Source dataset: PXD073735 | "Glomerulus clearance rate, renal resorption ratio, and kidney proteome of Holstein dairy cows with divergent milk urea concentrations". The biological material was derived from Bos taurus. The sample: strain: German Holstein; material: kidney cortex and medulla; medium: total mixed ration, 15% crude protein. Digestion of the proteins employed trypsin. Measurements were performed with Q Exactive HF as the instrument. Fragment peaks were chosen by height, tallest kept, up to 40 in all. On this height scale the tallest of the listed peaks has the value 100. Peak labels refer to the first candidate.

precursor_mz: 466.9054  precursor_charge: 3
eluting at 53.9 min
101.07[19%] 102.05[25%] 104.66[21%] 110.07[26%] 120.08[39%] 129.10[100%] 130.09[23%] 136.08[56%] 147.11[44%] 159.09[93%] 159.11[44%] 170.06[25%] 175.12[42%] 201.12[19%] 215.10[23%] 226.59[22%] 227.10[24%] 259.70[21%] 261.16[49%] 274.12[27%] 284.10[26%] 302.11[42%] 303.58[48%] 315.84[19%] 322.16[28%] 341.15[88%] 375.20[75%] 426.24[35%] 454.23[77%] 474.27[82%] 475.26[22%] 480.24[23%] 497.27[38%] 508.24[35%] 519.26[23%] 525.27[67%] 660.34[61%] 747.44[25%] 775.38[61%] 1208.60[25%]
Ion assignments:
147.11	y1
261.16	y2
375.20	y3
474.27	y4
660.34	y5
775.38	y6
227.10	b2
341.15	b3
454.23	b4
525.27	b5
129.10	y1-H2O
130.09	y1-NH3
322.16	y5-NH3++
508.24	b5-NH3
426.24	a4
497.27	a5
215.10	internal VD
274.12	internal DW-CO
302.11	internal DW
102.05	Imm-E
159.09	Imm-W
Matches:
#1 PENLAVDWVNNK | high
PTMs: none
Formula: C62H95N17O20
Calculated mass: 1397.6939 Da
Precursor mass error: +0.3 ppm
Backbone bonds with an ion: 10 of 11
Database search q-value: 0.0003
Source protein: Low-density lipoprotein receptor-related protein 2 (LRP2, F1N6H1)
Position in protein: 470-481
Observed mass: 1397.694 Da
Cleavage: one end was not made by the enzyme